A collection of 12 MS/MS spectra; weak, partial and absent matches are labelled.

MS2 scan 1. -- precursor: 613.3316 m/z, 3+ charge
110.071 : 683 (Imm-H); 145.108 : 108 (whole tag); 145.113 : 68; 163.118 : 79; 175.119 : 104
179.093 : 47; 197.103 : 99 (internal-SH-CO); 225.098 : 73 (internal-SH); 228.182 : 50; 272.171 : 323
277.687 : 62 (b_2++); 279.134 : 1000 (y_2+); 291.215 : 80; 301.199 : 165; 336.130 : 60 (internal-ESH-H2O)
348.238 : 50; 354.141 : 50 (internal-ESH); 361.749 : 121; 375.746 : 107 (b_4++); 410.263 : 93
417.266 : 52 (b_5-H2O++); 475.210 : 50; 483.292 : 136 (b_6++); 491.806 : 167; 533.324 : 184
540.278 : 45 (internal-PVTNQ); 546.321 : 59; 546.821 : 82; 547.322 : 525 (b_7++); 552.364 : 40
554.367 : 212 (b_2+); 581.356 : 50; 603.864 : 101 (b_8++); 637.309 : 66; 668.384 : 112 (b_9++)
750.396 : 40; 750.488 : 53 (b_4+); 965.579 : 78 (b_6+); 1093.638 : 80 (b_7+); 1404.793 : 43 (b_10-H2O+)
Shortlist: {"(itraq4)-HK(itraq4)PVTNQIESHPY": "confident"}
Backbone bonds with an ion: 7 of 12

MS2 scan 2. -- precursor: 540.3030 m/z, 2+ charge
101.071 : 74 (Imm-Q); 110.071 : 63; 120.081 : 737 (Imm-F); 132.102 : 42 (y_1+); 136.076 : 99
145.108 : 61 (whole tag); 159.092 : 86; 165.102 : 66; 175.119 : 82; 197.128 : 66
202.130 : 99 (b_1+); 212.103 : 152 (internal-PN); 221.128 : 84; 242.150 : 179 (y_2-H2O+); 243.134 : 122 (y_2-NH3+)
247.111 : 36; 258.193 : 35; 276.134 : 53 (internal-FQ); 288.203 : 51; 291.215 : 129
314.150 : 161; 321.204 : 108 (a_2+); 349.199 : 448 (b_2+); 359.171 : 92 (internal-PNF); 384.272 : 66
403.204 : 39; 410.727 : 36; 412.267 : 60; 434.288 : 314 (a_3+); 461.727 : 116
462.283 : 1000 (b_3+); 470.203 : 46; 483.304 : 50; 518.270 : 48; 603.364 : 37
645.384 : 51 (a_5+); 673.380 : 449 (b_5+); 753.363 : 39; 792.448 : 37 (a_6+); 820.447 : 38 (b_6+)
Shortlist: {"(itraq4)-GFLPNFQL": "confident"}
Backbone bonds with an ion: 6 of 7

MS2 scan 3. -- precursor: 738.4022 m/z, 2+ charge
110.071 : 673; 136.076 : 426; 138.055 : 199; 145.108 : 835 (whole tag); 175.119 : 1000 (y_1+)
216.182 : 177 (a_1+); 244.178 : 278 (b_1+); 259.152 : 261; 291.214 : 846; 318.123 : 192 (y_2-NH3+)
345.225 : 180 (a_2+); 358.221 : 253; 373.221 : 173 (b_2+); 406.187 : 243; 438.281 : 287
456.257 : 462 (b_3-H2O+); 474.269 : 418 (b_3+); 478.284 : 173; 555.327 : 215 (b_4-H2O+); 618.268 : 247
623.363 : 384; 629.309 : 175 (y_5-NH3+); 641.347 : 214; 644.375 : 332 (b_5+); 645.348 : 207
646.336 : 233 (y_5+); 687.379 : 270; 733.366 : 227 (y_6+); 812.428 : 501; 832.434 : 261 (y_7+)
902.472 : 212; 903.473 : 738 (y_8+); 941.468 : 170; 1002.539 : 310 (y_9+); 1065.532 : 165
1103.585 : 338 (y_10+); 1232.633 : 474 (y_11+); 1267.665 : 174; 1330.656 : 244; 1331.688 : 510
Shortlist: {"(itraq4)-VETVAVSPTIC(cam)R": "confident"}
Backbone bonds with an ion: 8 of 11

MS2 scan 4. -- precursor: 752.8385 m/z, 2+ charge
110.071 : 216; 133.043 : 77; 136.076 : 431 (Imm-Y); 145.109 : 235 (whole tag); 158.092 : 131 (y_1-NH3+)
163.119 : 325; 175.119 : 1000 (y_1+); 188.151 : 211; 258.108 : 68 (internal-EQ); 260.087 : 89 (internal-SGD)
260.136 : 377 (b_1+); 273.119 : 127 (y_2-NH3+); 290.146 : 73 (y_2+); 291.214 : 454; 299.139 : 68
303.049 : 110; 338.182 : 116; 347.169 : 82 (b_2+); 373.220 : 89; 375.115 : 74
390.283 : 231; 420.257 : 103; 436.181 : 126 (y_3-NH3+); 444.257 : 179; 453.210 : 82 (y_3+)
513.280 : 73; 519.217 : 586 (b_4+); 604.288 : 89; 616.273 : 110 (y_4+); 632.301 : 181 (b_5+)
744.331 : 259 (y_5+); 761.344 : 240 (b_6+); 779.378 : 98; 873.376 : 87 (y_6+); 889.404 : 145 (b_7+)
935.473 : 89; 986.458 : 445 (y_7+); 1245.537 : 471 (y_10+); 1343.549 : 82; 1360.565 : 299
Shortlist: {"(itraq4)-N(deam)SGDLEQYYDR": "confident"}
Backbone bonds with an ion: 9 of 10

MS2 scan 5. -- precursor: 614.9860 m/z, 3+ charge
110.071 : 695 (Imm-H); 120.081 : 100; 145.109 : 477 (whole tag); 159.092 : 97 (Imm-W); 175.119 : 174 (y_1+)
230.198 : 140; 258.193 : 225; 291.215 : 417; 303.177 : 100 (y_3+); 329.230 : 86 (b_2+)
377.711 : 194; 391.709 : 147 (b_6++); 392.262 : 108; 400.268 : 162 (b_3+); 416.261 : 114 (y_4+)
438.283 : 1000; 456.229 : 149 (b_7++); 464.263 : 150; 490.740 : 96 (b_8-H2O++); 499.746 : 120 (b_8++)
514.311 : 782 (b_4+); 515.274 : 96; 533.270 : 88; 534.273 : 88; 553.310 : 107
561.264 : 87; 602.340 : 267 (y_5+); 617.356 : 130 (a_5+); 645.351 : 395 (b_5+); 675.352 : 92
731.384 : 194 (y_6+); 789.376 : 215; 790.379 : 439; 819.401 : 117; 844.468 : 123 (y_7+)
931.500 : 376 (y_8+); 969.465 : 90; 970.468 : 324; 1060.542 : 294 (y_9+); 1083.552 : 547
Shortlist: {"(itraq4)-ALANMHESLEWLAGR selected as M+1": "confident"}
Backbone bonds with an ion: 12 of 14

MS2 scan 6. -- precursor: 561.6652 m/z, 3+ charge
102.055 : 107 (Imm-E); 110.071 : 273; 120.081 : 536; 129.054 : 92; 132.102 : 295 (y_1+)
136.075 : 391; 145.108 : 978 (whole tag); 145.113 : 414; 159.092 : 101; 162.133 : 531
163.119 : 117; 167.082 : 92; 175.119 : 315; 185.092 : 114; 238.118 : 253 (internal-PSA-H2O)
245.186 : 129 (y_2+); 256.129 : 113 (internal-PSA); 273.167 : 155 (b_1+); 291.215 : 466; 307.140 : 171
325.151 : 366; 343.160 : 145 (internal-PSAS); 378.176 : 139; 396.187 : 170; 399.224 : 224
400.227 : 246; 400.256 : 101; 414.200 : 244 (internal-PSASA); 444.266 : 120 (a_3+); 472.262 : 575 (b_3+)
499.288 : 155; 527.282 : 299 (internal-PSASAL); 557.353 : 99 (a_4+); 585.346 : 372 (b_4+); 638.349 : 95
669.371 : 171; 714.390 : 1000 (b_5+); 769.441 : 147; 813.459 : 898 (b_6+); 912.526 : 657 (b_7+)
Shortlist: {"(itraq4)-QAQIEVVPSASALII": "confident"}
Backbone bonds with an ion: 8 of 14

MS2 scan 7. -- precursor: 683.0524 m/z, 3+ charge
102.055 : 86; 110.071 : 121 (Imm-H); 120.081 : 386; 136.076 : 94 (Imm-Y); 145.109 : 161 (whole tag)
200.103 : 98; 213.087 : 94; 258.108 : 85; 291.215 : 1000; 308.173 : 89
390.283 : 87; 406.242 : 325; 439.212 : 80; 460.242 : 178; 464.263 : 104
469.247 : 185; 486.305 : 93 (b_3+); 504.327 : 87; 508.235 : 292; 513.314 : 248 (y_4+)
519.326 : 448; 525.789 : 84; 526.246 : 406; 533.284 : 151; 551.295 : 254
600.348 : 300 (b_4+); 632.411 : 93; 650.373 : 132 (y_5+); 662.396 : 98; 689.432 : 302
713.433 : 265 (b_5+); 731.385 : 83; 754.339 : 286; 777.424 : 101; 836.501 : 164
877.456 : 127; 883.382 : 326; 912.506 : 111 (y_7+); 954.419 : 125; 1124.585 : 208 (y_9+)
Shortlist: {"(itraq4)-LLN(deam)NLPLPDYVHPQLR": "fairly confident"}
Backbone bonds with an ion: 7 of 15

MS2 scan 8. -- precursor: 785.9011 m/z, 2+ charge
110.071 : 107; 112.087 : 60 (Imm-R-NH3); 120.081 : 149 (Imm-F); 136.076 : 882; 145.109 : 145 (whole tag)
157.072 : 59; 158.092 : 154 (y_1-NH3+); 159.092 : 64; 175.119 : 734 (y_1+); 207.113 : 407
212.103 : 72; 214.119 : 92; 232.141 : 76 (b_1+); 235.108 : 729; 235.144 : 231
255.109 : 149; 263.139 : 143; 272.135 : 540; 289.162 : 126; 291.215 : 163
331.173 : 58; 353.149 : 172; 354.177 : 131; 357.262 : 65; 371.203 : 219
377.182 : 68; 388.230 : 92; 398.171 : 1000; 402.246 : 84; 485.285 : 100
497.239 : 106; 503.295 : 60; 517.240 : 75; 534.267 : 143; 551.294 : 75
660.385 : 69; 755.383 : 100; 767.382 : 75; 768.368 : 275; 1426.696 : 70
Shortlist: {"(itraq4)-SFSEQGINEFLR": "tentative"}

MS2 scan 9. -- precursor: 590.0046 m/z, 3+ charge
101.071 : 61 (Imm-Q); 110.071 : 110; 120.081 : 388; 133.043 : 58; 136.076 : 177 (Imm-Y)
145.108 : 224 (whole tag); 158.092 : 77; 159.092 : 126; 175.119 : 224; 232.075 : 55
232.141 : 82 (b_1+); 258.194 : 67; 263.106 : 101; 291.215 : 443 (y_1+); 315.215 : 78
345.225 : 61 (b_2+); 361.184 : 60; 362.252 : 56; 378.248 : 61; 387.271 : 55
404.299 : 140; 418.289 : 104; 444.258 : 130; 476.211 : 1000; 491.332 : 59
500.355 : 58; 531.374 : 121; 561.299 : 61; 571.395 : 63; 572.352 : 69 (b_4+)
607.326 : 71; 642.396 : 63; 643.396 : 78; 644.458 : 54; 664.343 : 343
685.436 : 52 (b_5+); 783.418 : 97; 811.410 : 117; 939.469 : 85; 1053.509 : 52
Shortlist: {"(itraq4)-SIVQIIYDENRK(itraq4) selected as M+2": "doubtful", "(itraq4)-SLVQIIYDENRK(itraq4) selected as M+2": "doubtful"}
Mass alone cannot separate the I and L versions.

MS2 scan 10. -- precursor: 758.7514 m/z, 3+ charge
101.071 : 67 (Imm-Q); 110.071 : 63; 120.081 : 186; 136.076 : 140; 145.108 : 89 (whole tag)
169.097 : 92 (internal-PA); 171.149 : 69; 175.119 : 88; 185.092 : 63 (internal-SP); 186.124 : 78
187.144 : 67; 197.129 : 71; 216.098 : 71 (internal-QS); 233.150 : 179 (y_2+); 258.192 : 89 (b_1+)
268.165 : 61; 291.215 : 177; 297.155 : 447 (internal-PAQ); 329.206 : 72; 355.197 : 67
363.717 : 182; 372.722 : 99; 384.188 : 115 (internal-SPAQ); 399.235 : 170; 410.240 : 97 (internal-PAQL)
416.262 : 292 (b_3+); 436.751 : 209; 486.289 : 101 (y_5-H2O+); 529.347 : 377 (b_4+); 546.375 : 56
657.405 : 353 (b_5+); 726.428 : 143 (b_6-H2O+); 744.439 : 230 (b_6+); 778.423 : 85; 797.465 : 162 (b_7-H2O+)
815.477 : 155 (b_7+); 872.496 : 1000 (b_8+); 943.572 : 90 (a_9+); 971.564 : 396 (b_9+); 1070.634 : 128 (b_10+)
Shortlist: {"(itraq4)-ISALQSAGVVVSMSPAQLGTTI": "fairly confident"}
Backbone bonds with an ion: 10 of 21

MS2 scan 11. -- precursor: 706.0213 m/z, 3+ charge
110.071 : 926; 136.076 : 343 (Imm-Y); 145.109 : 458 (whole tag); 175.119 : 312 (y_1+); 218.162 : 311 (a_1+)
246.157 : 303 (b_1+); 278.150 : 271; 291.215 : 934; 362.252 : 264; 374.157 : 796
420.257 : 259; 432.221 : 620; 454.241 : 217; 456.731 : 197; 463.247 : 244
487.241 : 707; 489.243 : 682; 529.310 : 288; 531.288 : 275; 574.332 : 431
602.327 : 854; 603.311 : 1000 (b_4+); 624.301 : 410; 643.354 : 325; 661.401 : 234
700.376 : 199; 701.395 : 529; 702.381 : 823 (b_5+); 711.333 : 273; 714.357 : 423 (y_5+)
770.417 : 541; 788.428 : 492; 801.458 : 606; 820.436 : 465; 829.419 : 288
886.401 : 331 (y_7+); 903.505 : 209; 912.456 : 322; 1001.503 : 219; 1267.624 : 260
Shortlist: {"(itraq4)-TELDVVGGSVQGN(deam)TYQFR selected as M+1": "leaning"}

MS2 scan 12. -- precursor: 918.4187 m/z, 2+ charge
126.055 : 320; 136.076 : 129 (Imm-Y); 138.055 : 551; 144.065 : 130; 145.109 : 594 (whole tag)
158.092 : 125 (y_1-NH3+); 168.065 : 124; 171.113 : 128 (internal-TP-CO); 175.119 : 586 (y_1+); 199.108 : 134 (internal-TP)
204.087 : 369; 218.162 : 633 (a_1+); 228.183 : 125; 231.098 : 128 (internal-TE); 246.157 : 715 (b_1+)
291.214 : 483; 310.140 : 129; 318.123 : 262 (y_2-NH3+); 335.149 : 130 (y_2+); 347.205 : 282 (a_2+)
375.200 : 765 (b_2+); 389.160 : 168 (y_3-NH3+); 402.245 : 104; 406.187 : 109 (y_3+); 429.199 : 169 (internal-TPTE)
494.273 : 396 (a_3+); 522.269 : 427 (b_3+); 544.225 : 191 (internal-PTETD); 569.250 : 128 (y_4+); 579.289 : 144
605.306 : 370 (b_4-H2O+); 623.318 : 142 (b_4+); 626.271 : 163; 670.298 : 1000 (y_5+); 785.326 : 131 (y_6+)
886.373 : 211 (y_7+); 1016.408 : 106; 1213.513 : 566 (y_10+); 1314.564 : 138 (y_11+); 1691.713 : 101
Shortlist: {"(itraq4)-TEFTPTETDTYAC(cam)R": "confident"}
Backbone bonds with an ion: 11 of 13

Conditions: The analysed material came from Mus musculus. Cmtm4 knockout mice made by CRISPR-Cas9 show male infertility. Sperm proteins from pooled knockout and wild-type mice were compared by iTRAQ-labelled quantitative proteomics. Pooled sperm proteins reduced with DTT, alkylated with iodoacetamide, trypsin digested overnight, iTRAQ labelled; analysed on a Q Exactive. Sample conditions: material: sperm; itraq mix: Cmtm4 knockout and wild type. Digestion enzyme: trypsin. These spectra were measured on Q Exactive.